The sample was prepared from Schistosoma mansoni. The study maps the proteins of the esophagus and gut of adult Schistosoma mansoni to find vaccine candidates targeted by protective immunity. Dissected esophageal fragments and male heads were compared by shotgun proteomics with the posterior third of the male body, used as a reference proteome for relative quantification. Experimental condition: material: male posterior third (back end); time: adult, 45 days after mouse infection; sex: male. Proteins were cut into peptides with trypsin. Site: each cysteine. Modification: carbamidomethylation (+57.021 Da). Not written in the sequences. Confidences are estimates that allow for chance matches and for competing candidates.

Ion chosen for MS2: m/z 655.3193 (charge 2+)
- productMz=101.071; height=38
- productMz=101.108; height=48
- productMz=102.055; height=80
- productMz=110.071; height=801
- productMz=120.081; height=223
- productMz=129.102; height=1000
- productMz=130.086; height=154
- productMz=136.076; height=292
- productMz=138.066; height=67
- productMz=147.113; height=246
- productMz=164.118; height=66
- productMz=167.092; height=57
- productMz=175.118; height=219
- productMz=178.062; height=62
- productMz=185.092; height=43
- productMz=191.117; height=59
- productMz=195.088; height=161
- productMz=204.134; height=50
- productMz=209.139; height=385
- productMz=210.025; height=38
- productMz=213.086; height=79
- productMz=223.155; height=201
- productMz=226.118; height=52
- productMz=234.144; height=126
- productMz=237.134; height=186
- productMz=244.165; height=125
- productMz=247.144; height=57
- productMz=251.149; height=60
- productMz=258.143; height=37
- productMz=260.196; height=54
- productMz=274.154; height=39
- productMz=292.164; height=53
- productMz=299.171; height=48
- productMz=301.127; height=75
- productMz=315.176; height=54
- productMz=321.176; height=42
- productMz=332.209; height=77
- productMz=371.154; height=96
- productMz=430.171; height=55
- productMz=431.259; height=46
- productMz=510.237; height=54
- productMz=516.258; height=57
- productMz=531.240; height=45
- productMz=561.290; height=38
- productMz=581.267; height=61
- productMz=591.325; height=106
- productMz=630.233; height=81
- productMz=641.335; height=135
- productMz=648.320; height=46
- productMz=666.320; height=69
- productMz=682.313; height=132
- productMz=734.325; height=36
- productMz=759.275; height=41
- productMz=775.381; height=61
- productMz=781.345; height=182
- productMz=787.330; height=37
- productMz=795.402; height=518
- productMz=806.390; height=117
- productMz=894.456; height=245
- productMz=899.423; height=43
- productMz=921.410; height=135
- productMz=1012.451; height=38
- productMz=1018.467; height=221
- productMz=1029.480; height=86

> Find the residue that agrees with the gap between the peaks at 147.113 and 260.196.
Observed difference: 113.083. Matching residue: leucine or isoleucine (L/I). Residue mass: 113.084.

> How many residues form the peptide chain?
It contains 12 residues.

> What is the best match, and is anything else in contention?
KYPDGTSGDEIK
Confidence: confident

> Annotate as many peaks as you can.
101.11 [a1] | 102.06 [imm(E)] | 129.10 [y1-H2O] | 130.09 [y1-NH3] | 136.08 [imm(Y)] | 147.11 [y1] | 260.20 [y2] | 274.15 [b2-H2O] | 292.16 [b2] | 561.29 [y5] | 648.32 [y6] | 806.39 [y8] | 921.41 [b9] | 1018.47 [y10]

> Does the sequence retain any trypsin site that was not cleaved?
Total missed: 1 (after K1).